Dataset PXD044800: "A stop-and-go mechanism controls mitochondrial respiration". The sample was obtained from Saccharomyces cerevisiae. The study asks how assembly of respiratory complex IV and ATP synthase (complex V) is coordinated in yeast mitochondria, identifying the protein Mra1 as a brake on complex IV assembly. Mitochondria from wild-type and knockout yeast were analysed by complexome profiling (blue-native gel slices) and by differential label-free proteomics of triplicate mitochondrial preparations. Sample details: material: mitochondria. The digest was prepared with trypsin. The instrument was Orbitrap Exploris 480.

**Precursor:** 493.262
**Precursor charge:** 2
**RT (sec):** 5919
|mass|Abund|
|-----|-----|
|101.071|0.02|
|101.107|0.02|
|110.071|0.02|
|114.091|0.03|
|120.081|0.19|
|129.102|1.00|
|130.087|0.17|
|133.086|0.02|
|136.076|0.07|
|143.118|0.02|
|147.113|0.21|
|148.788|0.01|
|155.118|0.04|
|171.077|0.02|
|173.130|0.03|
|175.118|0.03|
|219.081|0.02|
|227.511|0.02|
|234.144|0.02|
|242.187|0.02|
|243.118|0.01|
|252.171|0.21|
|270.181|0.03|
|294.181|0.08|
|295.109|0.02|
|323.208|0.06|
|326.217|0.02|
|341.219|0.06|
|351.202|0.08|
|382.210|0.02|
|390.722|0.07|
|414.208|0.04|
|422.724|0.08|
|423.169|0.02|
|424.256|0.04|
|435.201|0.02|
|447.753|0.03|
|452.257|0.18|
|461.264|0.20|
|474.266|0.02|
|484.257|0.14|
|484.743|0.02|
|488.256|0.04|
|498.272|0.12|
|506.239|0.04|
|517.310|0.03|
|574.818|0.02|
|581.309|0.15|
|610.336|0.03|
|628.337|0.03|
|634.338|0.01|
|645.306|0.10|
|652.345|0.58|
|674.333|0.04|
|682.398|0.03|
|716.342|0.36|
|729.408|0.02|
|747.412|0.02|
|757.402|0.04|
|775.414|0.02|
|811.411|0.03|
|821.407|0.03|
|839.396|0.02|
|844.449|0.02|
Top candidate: (fo)-IKAM(ox)FGFK
Assignment confidence: 0.90
Intensity explained: 82%
Backbone bonds with an ion: 7 of 7
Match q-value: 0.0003
Taxon: Saccharomyces cerevisiae
Measured neutral mass: 984.509 Da
Order not fixed by the main ion series: none
Peak assignments:
147.113 → y1
294.181 → y2
351.202 → y3
498.272 → y4
645.306 → y5
716.342 → y6
844.449 → y7
422.724 → y7²⁺
270.181 → b2
341.219 → b3
488.256 → b4
129.102 → y1-H2O
130.087 → y1-NH3
581.309 → y5-CH4SO
652.345 → y6-CH4SO
390.722 → y7-CH4SO²⁺
414.208 → y7-NH3²⁺
252.171 → b2-H2O
323.208 → b3-H2O
424.256 → b4-CH4SO
674.333 → b6-H2O
775.414 → b7-CH4SO
821.407 → b7-H2O
114.091 → a1
242.187 → a2
461.264 → precursor-CH4SO²⁺
484.257 → precursor-H2O²⁺
484.743 → precursor-NH3²⁺
219.081 → internal AM(ox)
295.109 → internal M(ox)F
423.169 → internal AM(ox)FG
101.107 → K immonium
120.081 → F immonium